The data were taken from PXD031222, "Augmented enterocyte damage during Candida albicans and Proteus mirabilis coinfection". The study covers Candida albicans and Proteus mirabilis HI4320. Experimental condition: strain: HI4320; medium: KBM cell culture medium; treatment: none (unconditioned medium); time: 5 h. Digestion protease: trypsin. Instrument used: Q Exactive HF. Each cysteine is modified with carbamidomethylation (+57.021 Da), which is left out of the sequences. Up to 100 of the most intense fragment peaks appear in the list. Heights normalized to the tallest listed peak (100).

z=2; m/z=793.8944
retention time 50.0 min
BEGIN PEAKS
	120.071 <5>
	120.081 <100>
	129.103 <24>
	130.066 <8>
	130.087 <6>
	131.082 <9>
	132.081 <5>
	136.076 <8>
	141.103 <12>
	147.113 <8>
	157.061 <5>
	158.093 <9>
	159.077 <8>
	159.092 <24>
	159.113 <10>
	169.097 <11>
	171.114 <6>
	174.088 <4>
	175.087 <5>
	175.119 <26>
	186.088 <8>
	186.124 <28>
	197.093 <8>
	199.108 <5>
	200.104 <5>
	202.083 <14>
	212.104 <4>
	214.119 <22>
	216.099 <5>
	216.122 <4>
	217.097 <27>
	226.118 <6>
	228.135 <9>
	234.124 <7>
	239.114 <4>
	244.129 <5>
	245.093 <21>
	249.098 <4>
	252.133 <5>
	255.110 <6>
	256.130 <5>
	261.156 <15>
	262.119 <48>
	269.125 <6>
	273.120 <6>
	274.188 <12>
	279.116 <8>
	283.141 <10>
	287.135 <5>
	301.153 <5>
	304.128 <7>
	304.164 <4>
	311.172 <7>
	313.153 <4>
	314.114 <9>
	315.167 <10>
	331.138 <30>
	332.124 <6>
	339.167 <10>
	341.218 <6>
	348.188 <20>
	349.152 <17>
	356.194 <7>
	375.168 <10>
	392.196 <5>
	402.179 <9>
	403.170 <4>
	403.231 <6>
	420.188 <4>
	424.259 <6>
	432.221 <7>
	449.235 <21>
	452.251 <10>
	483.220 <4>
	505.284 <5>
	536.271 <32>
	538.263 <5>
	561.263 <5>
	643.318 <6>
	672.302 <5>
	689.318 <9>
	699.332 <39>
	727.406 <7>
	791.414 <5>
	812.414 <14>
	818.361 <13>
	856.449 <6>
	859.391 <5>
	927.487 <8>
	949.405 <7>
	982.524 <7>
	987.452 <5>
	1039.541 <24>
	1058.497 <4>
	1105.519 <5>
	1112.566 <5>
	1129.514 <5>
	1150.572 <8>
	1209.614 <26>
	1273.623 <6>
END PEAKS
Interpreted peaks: y1 147.11, y2 261.16, y3 348.19, y4 449.24, y5 536.27, y6 699.33, y7 812.41, y9 982.52, y10 1039.54, b2 262.12, b3 349.15, b4 420.19, y1-18 129.10, y1-17 130.09, y2-17 244.13, y11-17 1150.57, b2-17 245.09, b3-18 331.14, b3-17 332.12, b4-18 402.18, a2 234.12, a4 392.20, int(SA-28) 131.08, int(QG-28) 158.09, int(SA) 159.08, int(NS-28) 174.09, int(QG) 186.09, int(AQ) 200.10, int(NS) 202.08, int(GGL) 228.14, int(NSA-18) 255.11, int(SAQ-18) 269.13, int(NSA) 273.12, int(SAQ) 287.14, int(GGLI) 341.22, int(QGGL) 356.19, F immonium 120.08, Y immonium 136.08
Candidates, best first:
#1 FNSAQGGLIYSTSNK - confident
Mods: none
Formula: C69H107N19O24
Mass error: +0.4 ppm
Matched intensity: 53%
Bonds covered: 12 of 14
Organism: Proteus mirabilis
Precursor neutral mass: 1585.774 Da
Order not fixed by the main ion series: F1-N2, G7-L8
Another precursor seems to contribute: IGETHEGSATM[Oxidation]DWMEQEQER (3+), giving b2 171.11, y1 175.12, y2 304.16, y3 432.22, b5 538.26, y4 561.26, y5 689.32, y6 818.36, y7 949.41